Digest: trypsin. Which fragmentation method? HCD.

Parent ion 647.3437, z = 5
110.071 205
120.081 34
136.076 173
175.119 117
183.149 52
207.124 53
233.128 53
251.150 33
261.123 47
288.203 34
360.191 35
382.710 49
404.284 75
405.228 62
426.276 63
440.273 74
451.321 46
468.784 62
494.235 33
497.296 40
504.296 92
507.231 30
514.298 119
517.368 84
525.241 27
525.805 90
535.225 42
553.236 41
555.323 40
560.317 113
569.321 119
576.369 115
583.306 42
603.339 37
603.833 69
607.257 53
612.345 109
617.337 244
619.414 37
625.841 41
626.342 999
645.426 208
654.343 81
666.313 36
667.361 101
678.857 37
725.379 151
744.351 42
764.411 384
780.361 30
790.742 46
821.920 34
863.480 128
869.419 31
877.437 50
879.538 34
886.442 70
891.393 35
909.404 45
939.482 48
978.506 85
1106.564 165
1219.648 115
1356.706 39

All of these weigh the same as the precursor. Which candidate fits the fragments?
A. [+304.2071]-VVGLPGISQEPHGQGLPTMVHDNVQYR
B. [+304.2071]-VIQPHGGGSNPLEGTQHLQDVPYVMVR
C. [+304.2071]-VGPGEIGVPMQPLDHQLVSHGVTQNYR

It is B, [+304.2071]-VIQPHGGGSNPLEGTQHLQDVPYVMVR. A count of matched b and y ions gives 2 for A, 25 for B and 2 for C.

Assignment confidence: 0.99
Interpreted peaks:
110.071 Imm-H
136.076 Imm-Y
175.119 y1+
233.128 internal PY-CO
251.150 internal HL
261.123 internal PY
360.191 internal VPY
382.710 y6++
404.284 b1+
405.228 y3+
440.273 b5++
468.784 b6++
494.235 internal HLQD
497.296 b7++
504.296 y4+
517.368 b2+
525.805 b8++
560.317 b9-H2O++
569.321 b9++
617.337 b10-H2O++
626.342 b10++
645.426 b3+
667.361 y5+
678.857 y11++
764.411 y6+
790.742 b20+++
821.920 y14++
863.480 y7+
877.437 y15-H2O++
879.538 b5+
886.442 y15++
978.506 y8+
1106.564 y9+
1219.648 y10+
1356.706 y11+